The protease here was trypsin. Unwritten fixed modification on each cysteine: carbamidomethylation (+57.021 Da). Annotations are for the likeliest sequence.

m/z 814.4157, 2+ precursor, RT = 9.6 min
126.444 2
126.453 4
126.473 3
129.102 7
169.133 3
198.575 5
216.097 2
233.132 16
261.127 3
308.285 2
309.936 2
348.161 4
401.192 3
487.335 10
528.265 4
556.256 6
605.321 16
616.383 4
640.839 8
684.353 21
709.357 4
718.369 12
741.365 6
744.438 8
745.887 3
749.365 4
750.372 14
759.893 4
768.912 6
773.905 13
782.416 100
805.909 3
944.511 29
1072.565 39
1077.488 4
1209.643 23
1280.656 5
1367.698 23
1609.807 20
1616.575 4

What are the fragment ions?
487.335 [y4+]; 616.383 [y5+]; 744.438 [y6+]; 944.511 [y8+]; 1072.565 [y9+]; 1209.643 [y10+]; 605.321 [y10++]; 1280.656 [y11+]; 640.839 [y11++]; 1367.698 [y12+]; 684.353 [y12++]; 261.127 [b2+]; 348.161 [b3+]; 556.256 [b5+]; 741.365 [b13++]; 129.102 [y1-H2O+]; 401.192 [b4-H2O+]; 233.132 [a2+]; 782.416 [p-CH4SO++]; 805.909 [p-NH3++]

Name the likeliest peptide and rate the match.
M(+15.99)ISAHQEAQEALRK - 99%

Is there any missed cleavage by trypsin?
Number missed: 1, directly after R13.

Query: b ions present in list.
b2, b3, b5 and b13.

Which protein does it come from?
Uncharacterized protein (SMACR_03465, A0A8S8ZXP4), residues 1114 to 1127.

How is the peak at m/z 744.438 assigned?
The identity of the m/z 744.438 peak is y6+: the last 6 residues (QEALRK), charge 1+.